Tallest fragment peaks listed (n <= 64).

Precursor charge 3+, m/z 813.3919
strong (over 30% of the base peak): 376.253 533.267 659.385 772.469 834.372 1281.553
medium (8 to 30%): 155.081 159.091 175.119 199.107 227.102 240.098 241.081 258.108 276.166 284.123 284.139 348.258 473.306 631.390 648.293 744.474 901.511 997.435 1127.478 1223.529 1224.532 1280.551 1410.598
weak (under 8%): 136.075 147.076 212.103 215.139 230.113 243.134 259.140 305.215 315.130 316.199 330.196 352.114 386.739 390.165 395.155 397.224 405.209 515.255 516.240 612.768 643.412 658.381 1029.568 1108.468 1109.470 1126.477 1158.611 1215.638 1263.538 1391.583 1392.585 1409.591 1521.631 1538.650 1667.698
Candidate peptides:
1. (+304.21)-APWIEQEGPEYWDQETR [0.99]
Modified residues: a TMTpro tag on the N-terminus | Theoretical neutral mass: 2437.1511 Da | Error: +1.1 ppm | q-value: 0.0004 | Protein's organism: Homo sapiens | Measured neutral mass: 2437.154 Da | Residues the ladder does not order: none
Annotation: 136.075 is Y immonium, 155.081 is GP internal, 159.091 is W immonium, 175.119 is y1, 199.107 is PE-CO internal, 215.139 is IE-CO internal, 227.102 is PE internal, 230.113 is EQ-CO internal, 240.098 is EQ-H2O internal, 243.134 is IE internal, 258.108 is EQ internal, 259.140 is y2-NH3, 276.166 is y2, 284.123 is EGP internal, 284.139 is PW internal, 305.215 is intact tag, 315.130 is QEG internal, 348.258 is a1, 376.253 is b1, 390.165 is PEY internal, 397.224 is PWI internal, 405.209 is y3, 473.306 is b2, 515.255 is y4-H2O, 516.240 is y4-NH3, 533.267 is y4, 631.390 is a3, 648.293 is y5, 659.385 is b3, 744.474 is a4, 772.469 is b4, 834.372 is y6, 901.511 is b5, 997.435 is y7, 1029.568 is b6, 1108.468 is y8-H2O, 1126.477 is y8, 1127.478 is y8 isotope, 1158.611 is b7, 1215.638 is b8, 1223.529 is y9, 1224.532 is y9 isotope, 1263.538 is y10-NH3, 1280.551 is y10, 1281.553 is y10 isotope, 1391.583 is y11-H2O, 1392.585 is y11-NH3, 1409.591 is y11

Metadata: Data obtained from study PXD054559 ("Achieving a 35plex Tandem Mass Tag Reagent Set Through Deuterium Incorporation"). The analysed material came from Homo sapiens. Experimental condition: material: cells. The digesting enzyme was trypsin. Note that fragmentation was by HCD.